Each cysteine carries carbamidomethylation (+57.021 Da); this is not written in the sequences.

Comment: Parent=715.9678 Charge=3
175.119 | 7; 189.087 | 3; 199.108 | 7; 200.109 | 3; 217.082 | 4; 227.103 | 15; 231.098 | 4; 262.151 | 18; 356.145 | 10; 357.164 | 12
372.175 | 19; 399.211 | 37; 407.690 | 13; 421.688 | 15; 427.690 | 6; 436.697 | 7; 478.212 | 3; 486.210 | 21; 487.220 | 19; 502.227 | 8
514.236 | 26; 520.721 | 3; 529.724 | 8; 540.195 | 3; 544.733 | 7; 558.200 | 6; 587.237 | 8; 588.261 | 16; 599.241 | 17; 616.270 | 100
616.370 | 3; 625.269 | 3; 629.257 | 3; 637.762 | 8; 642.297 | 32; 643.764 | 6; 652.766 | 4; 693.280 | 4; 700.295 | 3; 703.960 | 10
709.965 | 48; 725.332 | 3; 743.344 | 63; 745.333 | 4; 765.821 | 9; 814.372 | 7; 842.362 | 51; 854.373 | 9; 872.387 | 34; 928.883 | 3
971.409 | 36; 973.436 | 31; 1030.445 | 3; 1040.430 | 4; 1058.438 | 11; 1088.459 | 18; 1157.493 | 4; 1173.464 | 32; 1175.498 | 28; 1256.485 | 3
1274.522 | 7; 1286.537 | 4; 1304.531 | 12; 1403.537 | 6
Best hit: SERENPEESDTETQDHSR (firm)
Formula: C82H128N28O40
Monoisotopic mass: 2144.8843 Da
Matched intensity: 92%
Cleavages seen: 15 of 17
Taxon: Homo sapiens
Neutral mass: 2144.882 Da
Residues the ladder does not order: S1-E2, R3-E4
Explained peaks: 175.12 [y(1)], 189.09 [a(2)], 199.11 [PE-CO internal], 200.11 [y(3)++], 217.08 [b(2)], 227.10 [PE internal], 231.10 [TE internal], 262.15 [y(2)], 356.15 [PEE internal], 357.16 [b(6)++], 372.18 [y(6)++], 399.21 [y(3)], 421.69 [b(7)++], 427.69 [y(7)-H2O++], 436.70 [y(7)++], 478.21 [y(8)-H2O++], 486.21 [b(8)++], 487.22 [y(8)++], 502.23 [b(4)], 514.24 [y(4)], 520.72 [b(9)-H2O++], 529.72 [b(9)++], 544.73 [y(9)++], 587.24 [b(10)++], 599.24 [b(5)-NH3], 616.27 [b(5)], 625.27 [y(5)-NH3], 637.76 [b(11)++], 642.30 [y(5)], 643.76 [y(11)-H2O++], 652.77 [y(11)++], 693.28 [b(12)-H2O++], 709.97 [p-H2O+++], 725.33 [y(6)-H2O], 743.34 [y(6)], 765.82 [y(13)++], 814.37 [a(7)], 842.36 [b(7)], 854.37 [y(7)-H2O], 872.39 [y(7)], 971.41 [b(8)], 973.44 [y(8)], 1030.45 [a(9)], 1040.43 [b(9)-H2O], 1058.44 [b(9)], 1088.46 [y(9)], 1157.49 [y(10)-H2O], 1173.46 [b(10)], 1175.50 [y(10)], 1274.52 [b(11)], 1286.54 [y(11)-H2O], 1304.53 [y(11)]

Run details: Organism(s): Homo sapiens. Digestion was done with trypsin. MS/MS fragmentation: HCD.